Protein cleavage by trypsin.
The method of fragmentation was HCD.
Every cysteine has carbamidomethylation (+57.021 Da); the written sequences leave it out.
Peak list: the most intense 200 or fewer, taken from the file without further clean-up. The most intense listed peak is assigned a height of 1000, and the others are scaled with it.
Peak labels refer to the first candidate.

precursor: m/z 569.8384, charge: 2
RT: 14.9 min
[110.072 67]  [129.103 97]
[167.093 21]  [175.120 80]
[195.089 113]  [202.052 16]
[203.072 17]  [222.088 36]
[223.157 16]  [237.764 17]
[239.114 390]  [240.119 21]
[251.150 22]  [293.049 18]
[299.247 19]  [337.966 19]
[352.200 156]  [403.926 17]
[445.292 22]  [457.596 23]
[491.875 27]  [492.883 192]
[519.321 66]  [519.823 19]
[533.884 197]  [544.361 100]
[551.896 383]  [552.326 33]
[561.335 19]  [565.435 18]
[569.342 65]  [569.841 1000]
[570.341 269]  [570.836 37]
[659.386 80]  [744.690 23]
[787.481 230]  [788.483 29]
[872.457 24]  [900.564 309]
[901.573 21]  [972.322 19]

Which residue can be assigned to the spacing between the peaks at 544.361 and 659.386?
Observed 115.025, residue mass 115.027, matched to aspartate (D).

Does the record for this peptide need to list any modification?
No, there is none to report.

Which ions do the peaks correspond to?
- 175.120: y1
- 445.292: y4
- 544.361: y5
- 659.386: y6
- 787.481: y7
- 900.564: y8
- 519.321: y9^2
- 239.114: b2
- 352.200: b3
- 561.335: prec-NH3^2
- 569.841: prec^2
- 223.157: internal HI-CO
- 251.150: internal HI
- 110.072: H immonium
- 240.119: b2 13C
- 519.823: y9^2 13C
- 570.341: prec^2 13C
- 788.483: y7 13C
- 901.573: y8 13C

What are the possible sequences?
{"THIKDVAAKR": 0.99}

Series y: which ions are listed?
y1, y4, y5, y6, y7, y8 and y9.

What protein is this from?
Phosphatidylinositol 4-phosphate 3-kinase C2 domain-containing subunit alpha (PIK3C2A, O00443), residues 1494 to 1503.